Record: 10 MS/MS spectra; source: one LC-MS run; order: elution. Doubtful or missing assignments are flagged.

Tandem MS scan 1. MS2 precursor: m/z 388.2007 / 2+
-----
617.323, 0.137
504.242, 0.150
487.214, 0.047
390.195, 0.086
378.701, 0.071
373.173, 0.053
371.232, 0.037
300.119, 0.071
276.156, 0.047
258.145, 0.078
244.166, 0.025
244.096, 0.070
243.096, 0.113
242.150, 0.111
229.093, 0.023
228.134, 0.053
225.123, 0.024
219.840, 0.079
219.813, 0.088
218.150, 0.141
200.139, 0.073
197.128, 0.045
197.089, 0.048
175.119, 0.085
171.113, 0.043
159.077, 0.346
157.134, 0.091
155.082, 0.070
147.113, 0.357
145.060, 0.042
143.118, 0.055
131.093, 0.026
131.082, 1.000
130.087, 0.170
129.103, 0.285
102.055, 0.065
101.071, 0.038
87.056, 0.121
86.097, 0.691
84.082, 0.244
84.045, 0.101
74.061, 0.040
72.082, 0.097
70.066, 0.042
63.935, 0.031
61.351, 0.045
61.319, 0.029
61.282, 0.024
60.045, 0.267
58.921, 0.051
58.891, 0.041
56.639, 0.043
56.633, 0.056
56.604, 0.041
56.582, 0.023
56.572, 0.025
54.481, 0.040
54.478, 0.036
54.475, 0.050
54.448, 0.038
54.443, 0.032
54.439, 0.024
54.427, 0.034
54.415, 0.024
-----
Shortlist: {"SALNNEK": "98%"}
Chemical formula: C31H54N10O13
Mass error: -0.4 ppm
Protein: Protein clueless (clu, A1ZAB5)
Location: 1289-1295
Fragment annotation:
131.082 a2
86.097 imm(L/I)
147.113 y1
159.077 b2
129.103 y1-H2O
60.045 a1
84.082 imm(K-NH3)
130.087 y1-NH3
504.242 y4
617.323 y5
87.056 imm(N)
84.045 imm(E-H2O)
390.195 y3
258.145 y2-H2O
200.139 int LN-CO
102.055 imm(E)
228.134 int LN
373.173 y3-NH3
276.156 y2
487.214 y4-NH3
244.166 a3
229.093 int NN

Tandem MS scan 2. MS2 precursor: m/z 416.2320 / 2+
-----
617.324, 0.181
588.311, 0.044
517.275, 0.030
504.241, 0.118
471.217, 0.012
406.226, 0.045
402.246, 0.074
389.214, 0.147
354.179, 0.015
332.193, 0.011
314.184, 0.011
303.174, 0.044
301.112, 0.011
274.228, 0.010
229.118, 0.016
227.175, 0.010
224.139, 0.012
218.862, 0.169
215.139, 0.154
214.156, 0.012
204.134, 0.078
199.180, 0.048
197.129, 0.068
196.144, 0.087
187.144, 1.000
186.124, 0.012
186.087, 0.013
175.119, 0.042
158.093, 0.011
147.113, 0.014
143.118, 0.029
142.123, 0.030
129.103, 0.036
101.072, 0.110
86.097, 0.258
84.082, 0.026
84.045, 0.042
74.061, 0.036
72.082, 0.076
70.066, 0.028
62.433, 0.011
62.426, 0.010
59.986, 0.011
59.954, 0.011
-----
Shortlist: {"TIIDGQGK": "99%"}
Chemical formula: C35H62N10O13
Mass error: -0.4 ppm
Protein: Apolipophorins (apolpp, Q9V496)
Location: 1981-1988
Fragment annotation:
187.144 a2
86.097 imm(L/I)
617.324 y6
215.139 b2
389.214 y4
504.241 y5
101.072 imm(Q)
204.134 y2
197.129 b2-H2O
199.180 int II-CO
84.045 imm(Q-NH3)
129.103 y1-H2O
74.061 a1
84.082 imm(K-NH3)
229.118 int ID
147.113 y1
186.087 int GQ
186.124 y2-H2O
332.193 y3
158.093 int GQ-CO
314.184 y3-H2O
301.112 int DGQ
227.175 int II

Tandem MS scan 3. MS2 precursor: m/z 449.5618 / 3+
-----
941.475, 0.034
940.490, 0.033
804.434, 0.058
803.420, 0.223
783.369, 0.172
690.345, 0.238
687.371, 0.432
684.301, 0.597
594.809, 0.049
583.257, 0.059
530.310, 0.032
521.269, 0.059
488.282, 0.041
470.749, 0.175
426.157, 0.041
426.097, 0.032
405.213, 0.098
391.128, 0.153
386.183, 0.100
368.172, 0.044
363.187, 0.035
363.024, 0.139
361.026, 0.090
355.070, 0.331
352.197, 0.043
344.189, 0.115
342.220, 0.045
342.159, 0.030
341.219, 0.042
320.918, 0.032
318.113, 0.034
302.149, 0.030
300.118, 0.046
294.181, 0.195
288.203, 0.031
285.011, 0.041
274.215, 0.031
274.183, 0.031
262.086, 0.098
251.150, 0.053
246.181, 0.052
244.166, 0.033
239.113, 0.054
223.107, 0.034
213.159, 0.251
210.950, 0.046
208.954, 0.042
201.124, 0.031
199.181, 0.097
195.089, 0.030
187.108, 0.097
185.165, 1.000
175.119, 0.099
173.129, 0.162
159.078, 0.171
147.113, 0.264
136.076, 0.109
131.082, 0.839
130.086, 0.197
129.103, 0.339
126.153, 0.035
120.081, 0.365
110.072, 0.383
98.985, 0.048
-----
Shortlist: {"SAFTHLSDNQVK": "99%"}
Chemical formula: C58H91N17O20
Mass error: +0.7 ppm
Protein: Exportin-1 (emb, Q9TVM2)
Location: 975-986
Fragment annotation:
131.082 a2
110.072 imm(H)
120.081 imm(F)
129.103 y1-H2O
147.113 y1
690.345 y6
803.420 y7
130.086 y1-NH3
470.749 y8^2
159.078 b2
386.183 int FTH
521.269 y9^2
246.181 y2
594.809 y10^2
368.172 int FTH-H2O
352.197 int THL
488.282 y4
940.490 y8

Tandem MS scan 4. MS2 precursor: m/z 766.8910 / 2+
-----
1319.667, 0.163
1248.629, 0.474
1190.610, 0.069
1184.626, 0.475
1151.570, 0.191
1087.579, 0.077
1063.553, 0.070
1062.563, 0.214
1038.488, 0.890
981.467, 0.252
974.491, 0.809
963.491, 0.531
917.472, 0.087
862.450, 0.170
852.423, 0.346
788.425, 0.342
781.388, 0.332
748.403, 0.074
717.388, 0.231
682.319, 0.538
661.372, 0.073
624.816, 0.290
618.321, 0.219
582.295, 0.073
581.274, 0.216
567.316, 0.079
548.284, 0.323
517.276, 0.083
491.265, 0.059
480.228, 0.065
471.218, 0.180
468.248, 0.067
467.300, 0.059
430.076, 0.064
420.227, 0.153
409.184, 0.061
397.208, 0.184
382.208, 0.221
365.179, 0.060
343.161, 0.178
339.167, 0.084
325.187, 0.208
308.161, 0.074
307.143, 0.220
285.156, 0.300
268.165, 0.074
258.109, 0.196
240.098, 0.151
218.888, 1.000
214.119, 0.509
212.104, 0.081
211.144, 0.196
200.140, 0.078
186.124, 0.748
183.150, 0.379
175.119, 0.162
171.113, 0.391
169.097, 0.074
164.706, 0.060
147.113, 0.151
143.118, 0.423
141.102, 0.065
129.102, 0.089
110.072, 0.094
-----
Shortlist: {"AVNPLGEAVTTASM[+15.9949]R": "99%"}
Chemical formula: C63H109N19O23S
Mass error: +0.7 ppm
Protein: Titin (sls, Q9I7U4)
Location: 2433-2447
Fragment annotation:
1038.488 y10
974.491 y10-CH4SO
682.319 y6
1184.626 y12-CH4SO
1248.629 y12
143.118 a2
171.113 b2
852.423 y8
788.425 y8-CH4SO
781.388 y7
285.156 b3
624.816 y12^2
981.467 y9
717.388 y7-CH4SO
382.208 b4
618.321 y6-CH4SO
581.274 y5
325.187 int NPL
258.109 int GEA
1151.570 y11
397.208 int PLGE
175.119 y1
240.098 int GEA-H2O
917.472 y9-CH4SO
517.276 y5-CH4SO
567.316 int PLGEAV
1087.579 y11-CH4SO
268.165 int PLG
468.248 int PLGEA
480.228 y4
409.184 y3
365.179 b4-NH3

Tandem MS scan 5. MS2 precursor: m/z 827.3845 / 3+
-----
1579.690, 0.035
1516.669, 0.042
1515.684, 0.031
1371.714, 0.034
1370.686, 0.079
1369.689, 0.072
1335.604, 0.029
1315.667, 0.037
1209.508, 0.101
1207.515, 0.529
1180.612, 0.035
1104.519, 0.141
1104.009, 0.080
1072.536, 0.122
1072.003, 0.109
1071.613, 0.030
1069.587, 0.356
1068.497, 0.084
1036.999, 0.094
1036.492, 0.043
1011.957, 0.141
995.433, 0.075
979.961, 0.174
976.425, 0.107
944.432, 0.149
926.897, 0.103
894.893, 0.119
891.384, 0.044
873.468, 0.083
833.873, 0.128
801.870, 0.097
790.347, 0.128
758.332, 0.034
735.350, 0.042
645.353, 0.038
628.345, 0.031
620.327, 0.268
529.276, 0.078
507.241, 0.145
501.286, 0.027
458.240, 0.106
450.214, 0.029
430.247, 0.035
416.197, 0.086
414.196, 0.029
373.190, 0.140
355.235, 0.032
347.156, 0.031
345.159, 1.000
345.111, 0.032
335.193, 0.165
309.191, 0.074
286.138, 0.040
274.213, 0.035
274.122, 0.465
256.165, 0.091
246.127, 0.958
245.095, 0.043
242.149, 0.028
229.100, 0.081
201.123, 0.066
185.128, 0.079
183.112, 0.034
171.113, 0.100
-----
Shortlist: {"C[+57.0215]LALAVADSPM[+15.9949]KPDEMDLGDSTK": "99%"}
Chemical formula: C102H170N26O39S3
Mass error: +1.5 ppm
Protein: Calcium-transporting ATPase sarcoplasmic/endoplasmic reticulum type (SERCA, P22700)
Location: 561-583
Fragment annotation:
345.159 b3
246.127 a2
1207.515 y11
274.122 b2
620.327 y6
335.193 y3
944.432 y18-CH4SO^2
507.241 y5
1104.519 y21^2+i
1011.957 y19^2
373.190 int PM[+15.9949]K
833.873 y15^2
790.347 y14^2
976.425 y18^2
458.240 b4
926.897 y17^2
801.870 y15-CH4SO^2
1036.999 y20-CH4SO^2+i
256.165 int ALA
1068.497 y20^2
1104.009 y21^2
1370.686 b13
185.128 int LA
529.276 b5
995.433 y9
891.384 y16^2
1036.492 y20-CH4SO^2
245.095 int PM[+15.9949]
735.350 y7
286.138 int VAD
1579.690 y14
430.247 a4
355.235 int ALAV
628.345 b6
1335.604 y12
450.214 y4
242.149 int AVA
501.286 a5
Further peaks fit a co-eluting peptide: VAIGDQPVDIEQQIK, charge 2, m/z 826.95; its peaks: b2 171.113, y5 645.353, y7 873.468, y9 1069.587, y12 1369.689

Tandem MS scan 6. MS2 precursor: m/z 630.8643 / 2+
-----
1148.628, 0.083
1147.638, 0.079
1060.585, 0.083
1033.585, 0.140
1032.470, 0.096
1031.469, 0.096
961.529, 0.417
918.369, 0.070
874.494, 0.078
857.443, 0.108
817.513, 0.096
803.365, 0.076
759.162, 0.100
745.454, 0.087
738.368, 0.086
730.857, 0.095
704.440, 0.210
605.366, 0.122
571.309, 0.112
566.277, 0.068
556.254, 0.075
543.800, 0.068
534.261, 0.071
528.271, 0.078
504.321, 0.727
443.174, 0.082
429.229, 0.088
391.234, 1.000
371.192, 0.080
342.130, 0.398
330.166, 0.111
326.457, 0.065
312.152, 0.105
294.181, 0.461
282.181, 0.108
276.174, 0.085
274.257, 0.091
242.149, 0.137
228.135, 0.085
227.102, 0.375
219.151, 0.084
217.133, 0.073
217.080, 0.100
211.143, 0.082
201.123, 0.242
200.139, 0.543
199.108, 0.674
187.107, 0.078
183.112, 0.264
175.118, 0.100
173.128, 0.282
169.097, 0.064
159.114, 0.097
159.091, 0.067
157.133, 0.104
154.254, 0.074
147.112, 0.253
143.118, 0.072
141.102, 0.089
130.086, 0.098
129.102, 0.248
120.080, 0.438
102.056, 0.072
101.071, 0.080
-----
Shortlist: {"ISVSELQIPFK": "99%"}
Chemical formula: C59H97N13O17
Mass error: +1.2 ppm
Protein: ALG-2 interacting protein X (ALiX, Q9VB05)
Location: 83-93
Fragment annotation:
391.234 y3
504.321 y4
294.181 y2
120.080 imm(F)
961.529 y8
173.128 a2
183.112 b2-H2O
147.112 y1
129.102 y1-H2O
201.123 b2
242.149 int LQ
330.166 int SEL
282.181 b3-H2O
312.152 int SEL-H2O
217.080 int SE
130.086 y1-NH3
159.114 int SV-CO
745.454 y6
1060.585 y9
211.143 int IP
101.071 imm(Q)
371.192 int ELQ
1147.638 y10
187.107 int SV
874.494 y7
102.056 imm(E)
169.097 int SV-H2O

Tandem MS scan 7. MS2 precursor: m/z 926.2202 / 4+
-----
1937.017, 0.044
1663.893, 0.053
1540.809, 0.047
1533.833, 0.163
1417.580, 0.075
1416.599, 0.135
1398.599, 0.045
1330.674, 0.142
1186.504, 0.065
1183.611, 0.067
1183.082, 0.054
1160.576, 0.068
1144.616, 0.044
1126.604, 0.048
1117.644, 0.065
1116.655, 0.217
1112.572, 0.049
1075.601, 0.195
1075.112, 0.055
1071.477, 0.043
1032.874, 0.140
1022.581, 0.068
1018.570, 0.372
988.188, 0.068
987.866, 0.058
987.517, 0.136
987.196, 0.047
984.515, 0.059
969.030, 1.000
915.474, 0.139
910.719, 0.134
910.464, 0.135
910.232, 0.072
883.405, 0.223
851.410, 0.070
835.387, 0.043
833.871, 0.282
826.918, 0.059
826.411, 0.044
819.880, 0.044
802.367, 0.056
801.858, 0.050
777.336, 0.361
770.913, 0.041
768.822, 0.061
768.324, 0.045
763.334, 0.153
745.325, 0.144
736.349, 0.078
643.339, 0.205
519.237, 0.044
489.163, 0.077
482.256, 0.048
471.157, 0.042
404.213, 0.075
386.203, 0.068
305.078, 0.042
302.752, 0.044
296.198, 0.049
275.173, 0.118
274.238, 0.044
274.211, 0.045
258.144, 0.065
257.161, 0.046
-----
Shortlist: {"[+42.0106]-M[+15.9949]DTTVHSAGIDETHLVPMSVIQRPIPSVLDEQK": "90%"}
Chemical formula: C159H261N43O54S2
Mass error: +2.1 ppm
Protein: Sulfiredoxin (Srx, Q9VX10)
Location: 51-83
Fragment annotation:
969.030 y17^2
1018.570 y18^2
777.336 b14^2
833.871 b15^2
883.405 b16^2
1032.874 y28^3
915.474 y8
1416.599 b13
275.173 y2
489.163 b4-H2O
404.213 y3
386.203 y3-H2O
1186.504 b11
258.144 y2-NH3
768.822 b14-H2O^2+i
1075.112 y19^2
987.196 y27^3
257.161 y2-H2O
768.324 b14-H2O^2
1398.599 b13-H2O
519.237 y4
1937.017 y17
1071.477 b10
305.078 b2

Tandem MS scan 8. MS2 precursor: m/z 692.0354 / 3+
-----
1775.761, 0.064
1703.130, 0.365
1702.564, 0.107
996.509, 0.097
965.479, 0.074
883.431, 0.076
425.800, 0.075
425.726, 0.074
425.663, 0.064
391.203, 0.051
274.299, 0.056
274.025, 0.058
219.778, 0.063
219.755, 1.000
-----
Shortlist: {"VAYRYETLLDELSNIFK": "60%", "anything else": "40%"}
Fragment annotation:
996.509 b8
883.431 b7
965.479 y8

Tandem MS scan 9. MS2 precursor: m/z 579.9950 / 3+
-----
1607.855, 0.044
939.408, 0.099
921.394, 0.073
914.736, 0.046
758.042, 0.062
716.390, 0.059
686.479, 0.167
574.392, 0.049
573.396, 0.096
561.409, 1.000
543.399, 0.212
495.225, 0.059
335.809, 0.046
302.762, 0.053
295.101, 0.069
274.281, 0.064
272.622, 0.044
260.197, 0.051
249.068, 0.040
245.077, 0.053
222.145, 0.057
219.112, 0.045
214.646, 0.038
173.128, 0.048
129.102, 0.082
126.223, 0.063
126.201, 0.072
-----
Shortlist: {"DELHLDESILSLLLK": "90%"}
Chemical formula: C78H132N18O26
Mass error: +4.1 ppm
Protein: E3 ubiquitin-protein ligase Ubr3 (Ubr3, Q9W3M3)
Location: 1323-1337
Fragment annotation:
686.479 y6
939.408 b8
573.396 y5
129.102 y1-H2O
921.394 b8-H2O
495.225 b4
245.077 b2
260.197 y2

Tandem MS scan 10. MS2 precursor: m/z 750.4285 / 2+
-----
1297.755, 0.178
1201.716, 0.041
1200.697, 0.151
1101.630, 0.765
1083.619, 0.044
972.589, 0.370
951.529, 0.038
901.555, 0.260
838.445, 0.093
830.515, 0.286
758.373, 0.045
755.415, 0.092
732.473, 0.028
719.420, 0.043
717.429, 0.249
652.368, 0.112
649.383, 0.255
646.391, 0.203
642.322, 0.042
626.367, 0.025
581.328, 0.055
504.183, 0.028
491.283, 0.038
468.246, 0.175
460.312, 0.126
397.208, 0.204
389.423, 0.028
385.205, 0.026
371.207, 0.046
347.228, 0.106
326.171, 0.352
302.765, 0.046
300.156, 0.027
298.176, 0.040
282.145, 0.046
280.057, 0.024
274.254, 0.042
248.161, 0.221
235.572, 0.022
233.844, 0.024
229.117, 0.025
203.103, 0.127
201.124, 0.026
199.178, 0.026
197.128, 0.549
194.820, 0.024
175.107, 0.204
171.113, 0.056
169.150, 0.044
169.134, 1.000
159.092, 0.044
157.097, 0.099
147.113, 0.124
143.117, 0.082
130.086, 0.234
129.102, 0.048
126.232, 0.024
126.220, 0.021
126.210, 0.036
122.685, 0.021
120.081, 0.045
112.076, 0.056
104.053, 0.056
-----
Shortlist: {"TTPVEAALAWLVTK": "99%"}
Chemical formula: C70H114N16O20
Mass error: +1.9 ppm
Protein: Aminomethyltransferase (Gcst, Q5BII9)
Location: 283-296
Fragment annotation:
169.134 int PV-CO
1101.630 y10
197.128 int PV
972.589 y9
326.171 int PVE
830.515 y7
901.555 y8
649.383 y12^2
717.429 y6
130.086 y1-NH3
248.161 y2
397.208 int PVEA
175.107 a2
646.391 y5
1297.755 y12
468.246 int PVEAA
1200.697 y11
203.103 b2
460.312 y4
147.113 y1
347.228 y3
581.328 int PVEAAL
129.102 y1-H2O
282.145 b3-H2O
371.207 int LAW
159.092 imm(W)
1083.619 y10-H2O
298.176 int TPV
300.156 b3
201.124 int VT
229.117 int VE

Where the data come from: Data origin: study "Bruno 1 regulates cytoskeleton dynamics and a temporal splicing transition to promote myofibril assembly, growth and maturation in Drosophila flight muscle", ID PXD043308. The sample was sourced from Drosophila melanogaster. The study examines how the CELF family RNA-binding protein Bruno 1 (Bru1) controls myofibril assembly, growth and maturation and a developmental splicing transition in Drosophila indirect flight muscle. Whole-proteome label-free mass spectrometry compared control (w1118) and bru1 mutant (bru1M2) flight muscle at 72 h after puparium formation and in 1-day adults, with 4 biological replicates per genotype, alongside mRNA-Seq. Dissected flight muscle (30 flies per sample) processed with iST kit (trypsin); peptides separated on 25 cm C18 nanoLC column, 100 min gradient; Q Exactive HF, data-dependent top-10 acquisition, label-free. Sample conditions: material: flight muscle. enzyme=trypsin. The instrument in this experiment was Q Exactive HF; ions were fragmented by HCD.